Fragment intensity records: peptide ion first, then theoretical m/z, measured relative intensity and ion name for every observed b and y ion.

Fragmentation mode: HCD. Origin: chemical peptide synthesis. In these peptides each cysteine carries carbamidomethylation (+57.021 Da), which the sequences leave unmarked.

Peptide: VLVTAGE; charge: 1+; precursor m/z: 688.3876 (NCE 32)
- 148.060; 9 "y_1"
- 205.082; 45 "y_2"
- 213.160; 100 "b_2"
- 276.119; 19 "y_3"
- 312.228; 25 "b_3"
- 377.167; 30 "y_4"
- 413.276; 18 "b_4"
- 476.235; 10 "y_5"
- 484.313; 5 "b_5"

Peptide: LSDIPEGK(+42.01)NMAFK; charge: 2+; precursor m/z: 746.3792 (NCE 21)
- 147.113; 1 "y_1"
- 201.123; 3 "b_2"
- 294.181; 2 "y_2"
- 316.150; 30 "b_3"
- 365.218; 1 "y_3"
- 429.234; 23 "b_4"
- 526.287; 1 "b_5"
- 532.266; 36 "y_9++"
- 588.808; 5 "y_10++"
- 610.302; 2 "y_5"
- 646.321; 1 "y_11++"
- 689.837; 2 "y_12++"
- 837.429; 4 "y_7"
- 966.471; 3 "y_8"
- 1063.524; 100 "y_9"
- 1176.608; 1 "y_10"
- 1198.577; 1 "b_11"
- 1291.635; 2 "y_11"
- 1345.646; 1 "b_12"

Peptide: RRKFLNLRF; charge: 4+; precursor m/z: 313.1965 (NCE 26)
- 157.108; 2 "b_2++"
- 166.086; 17 "y_1"
- 218.139; 7 "y_3++"
- 221.156; 5 "b_3++"
- 234.490; 2 "b_5+++"
- 272.505; 4 "b_6+++"
- 294.690; 9 "b_4++"
- 313.192; 46 "y_7+++"
- 322.187; 63 "y_2"
- 351.232; 71 "b_5++"
- 362.233; 12 "b_8+++"
- 408.254; 40 "b_6++"
- 435.271; 100 "y_3"
- 464.796; 5 "b_7++"
- 549.314; 21 "y_4"

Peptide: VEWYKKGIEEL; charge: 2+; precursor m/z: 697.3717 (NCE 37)
- 132.102; 52 "y_1"
- 229.118; 100 "b_2"
- 261.145; 9 "y_2"
- 390.187; 7 "y_3"
- 415.198; 39 "b_3"
- 490.277; 4 "y_8++"
- 578.261; 6 "b_4"
- 583.316; 17 "y_9++"
- 647.838; 7 "y_10++"
- 688.388; 81 "y_6"
- 816.483; 65 "y_7"
- 834.451; 4 "b_6"
- 891.472; 15 "b_7"
- 979.546; 56 "y_8"
- 1004.556; 6 "b_8"
- 1165.625; 24 "y_9"
- 1294.668; 4 "y_10"

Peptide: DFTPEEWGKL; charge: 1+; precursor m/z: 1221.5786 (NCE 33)
- 260.197; 29 "y_2"
- 263.103; 25 "b_2"
- 317.218; 36 "y_3"
- 364.150; 26 "b_3"
- 461.203; 2 "b_4"
- 503.298; 82 "y_4"
- 590.246; 9 "b_5"
- 632.340; 28 "y_5"
- 719.288; 22 "b_6"
- 761.383; 6 "y_6"
- 858.436; 100 "y_7"
- 905.368; 13 "b_7"
- 959.483; 13 "y_8"
- 962.389; 10 "b_8"
- 1090.484; 1 "b_9"
- 1106.552; 7 "y_9"

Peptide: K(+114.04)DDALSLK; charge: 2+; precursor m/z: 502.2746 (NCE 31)
- 147.113; 54 "y_1"
- 260.197; 28 "y_2"
- 347.229; 44 "y_3"
- 358.172; 8 "b_2"
- 460.313; 13 "y_4"
- 473.199; 3 "b_3"
- 531.350; 22 "y_5"
- 544.236; 8 "b_4"
- 646.377; 65 "y_6"
- 657.320; 9 "b_5"
- 744.352; 19 "b_6"
- 761.404; 100 "y_7"
- 857.436; 9 "b_7"

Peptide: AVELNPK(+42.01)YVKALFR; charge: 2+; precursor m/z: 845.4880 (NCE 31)
- 171.113; 26 "b_2"
- 175.119; 5 "y_1"
- 300.155; 38 "b_3"
- 322.187; 4 "y_2"
- 413.239; 8 "b_4"
- 435.271; 4 "y_3"
- 506.309; 8 "y_4"
- 527.282; 4 "b_5"
- 533.824; 3 "y_8++"
- 582.350; 56 "y_9++"
- 634.404; 9 "y_5"
- 639.372; 18 "y_10++"
- 695.914; 8 "y_11++"
- 733.472; 10 "y_6"
- 760.435; 10 "y_12++"
- 794.441; 1 "b_7"
- 896.535; 15 "y_7"
- 1066.641; 6 "y_8"
- 1163.693; 100 "y_9"
- 1277.736; 34 "y_10"
- 1390.821; 6 "y_11"
- 1519.863; 4 "y_12"

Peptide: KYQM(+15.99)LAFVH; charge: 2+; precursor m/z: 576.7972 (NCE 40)
- 156.077; 100 "y_1"
- 255.145; 14 "y_2"
- 292.166; 3 "b_2"
- 402.214; 9 "y_3"
- 420.224; 3 "b_3"
- 473.251; 5 "y_4"
- 567.260; 3 "b_4"
- 586.335; 2 "y_5"
- 680.344; 2 "b_5"
- 751.381; 3 "b_6"
- 898.449; 2 "b_7"